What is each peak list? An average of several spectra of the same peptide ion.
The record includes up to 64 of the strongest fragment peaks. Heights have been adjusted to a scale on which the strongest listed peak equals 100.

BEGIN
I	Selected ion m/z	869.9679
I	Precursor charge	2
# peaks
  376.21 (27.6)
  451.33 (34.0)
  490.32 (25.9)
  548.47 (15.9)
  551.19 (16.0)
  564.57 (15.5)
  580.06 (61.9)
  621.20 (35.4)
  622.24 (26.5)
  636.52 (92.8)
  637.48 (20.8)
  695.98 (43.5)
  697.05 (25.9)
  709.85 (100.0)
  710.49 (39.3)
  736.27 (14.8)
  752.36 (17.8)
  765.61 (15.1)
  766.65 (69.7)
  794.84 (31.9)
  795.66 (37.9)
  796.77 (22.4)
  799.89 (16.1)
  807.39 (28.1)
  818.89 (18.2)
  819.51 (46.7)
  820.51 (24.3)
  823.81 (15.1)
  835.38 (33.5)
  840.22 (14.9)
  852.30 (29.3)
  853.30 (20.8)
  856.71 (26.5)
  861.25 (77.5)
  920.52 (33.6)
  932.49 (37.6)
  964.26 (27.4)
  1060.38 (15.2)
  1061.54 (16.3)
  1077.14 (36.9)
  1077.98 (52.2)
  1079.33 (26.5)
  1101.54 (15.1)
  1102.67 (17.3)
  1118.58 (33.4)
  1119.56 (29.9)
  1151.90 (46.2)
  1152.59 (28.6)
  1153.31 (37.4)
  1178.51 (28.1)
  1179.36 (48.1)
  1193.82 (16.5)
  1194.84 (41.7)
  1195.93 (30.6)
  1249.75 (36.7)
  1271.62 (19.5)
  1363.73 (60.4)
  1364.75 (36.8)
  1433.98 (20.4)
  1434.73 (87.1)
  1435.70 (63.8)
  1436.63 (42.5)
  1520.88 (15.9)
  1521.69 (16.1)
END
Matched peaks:
b1 376.21
b2 490.32
y4 548.47
b3 621.20
b4 807.39
y7 819.51
y7 M+1 820.51
prec-18(2+) 861.25
b5 920.52
y8 932.49
b7-17 1061.54
y9-17 1101.54
y9 1118.58
y9 M+1 1119.56
y10 1249.75
y11 1363.73
y11 M+1 1364.75
Best candidate: (+304.21)-ANMWLGTLLMER
Confidence: very high, 99%
Modifications: an iTRAQ 8-plex tag on the N-terminus | Elemental formula: C70[13C]7H127N20[15N]O20S2 | Monoisotopic mass: 1737.9213 Da

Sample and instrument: The biological source of the sample is Arabidopsis thaliana. Peptide fragmentation: CID. Low-resolution MS/MS; allow 0.5 m/z on fragment masses.